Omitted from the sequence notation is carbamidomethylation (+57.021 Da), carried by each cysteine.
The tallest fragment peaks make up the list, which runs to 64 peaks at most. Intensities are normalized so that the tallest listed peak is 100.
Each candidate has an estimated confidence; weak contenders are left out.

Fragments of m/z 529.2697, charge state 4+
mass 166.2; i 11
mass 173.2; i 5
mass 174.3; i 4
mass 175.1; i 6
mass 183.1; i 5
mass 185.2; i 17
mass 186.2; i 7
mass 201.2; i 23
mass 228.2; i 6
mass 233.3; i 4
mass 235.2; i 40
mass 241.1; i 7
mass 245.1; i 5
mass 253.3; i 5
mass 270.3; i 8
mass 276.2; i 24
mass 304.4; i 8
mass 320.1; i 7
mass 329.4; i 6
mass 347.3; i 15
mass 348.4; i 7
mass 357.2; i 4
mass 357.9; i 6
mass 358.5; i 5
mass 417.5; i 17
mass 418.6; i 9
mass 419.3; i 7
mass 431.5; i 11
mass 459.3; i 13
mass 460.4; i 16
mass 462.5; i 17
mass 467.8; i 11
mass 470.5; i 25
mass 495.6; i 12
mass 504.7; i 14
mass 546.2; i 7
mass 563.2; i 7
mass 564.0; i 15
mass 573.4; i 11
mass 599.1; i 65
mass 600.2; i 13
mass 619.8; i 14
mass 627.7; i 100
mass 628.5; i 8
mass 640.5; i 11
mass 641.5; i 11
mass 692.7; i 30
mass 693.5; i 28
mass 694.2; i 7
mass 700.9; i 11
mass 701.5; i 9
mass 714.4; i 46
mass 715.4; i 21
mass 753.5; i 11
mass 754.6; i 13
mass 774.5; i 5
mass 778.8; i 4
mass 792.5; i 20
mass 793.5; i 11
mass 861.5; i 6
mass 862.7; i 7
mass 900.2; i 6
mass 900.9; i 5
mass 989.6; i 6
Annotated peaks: {"y1": 175.1, "b2-NH3": 253.3, "b2": 270.3, "b6^2+": 357.9, "b7^2+": 431.5, "y3": 459.3, "y12^3+": 467.8, "b4": 470.5, "b9^2+": 495.6, "y10^2+": 599.1, "y11^2+": 627.7, "y12^2+": 700.9, "b6": 714.4, "b6 13C": 715.4, "y6-H2O": 774.5, "b14^2+": 778.8, "y6": 792.5, "y6 13C": 793.5, "b7": 861.5, "b9": 989.6}
Top candidate: LRAEEDFGAVPHSFVFHR
ID confidence: 99%
PTMs: none
Elemental formula: C97H140N28O26
Explained intensity: 44%
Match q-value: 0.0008
Species: Gallus gallus

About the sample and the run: The material is from Gallus gallus. Digested with trypsin. Which instrument? LTQ Orbitrap Velos. Fragment masses are of low resolution, good to about 0.5 m/z.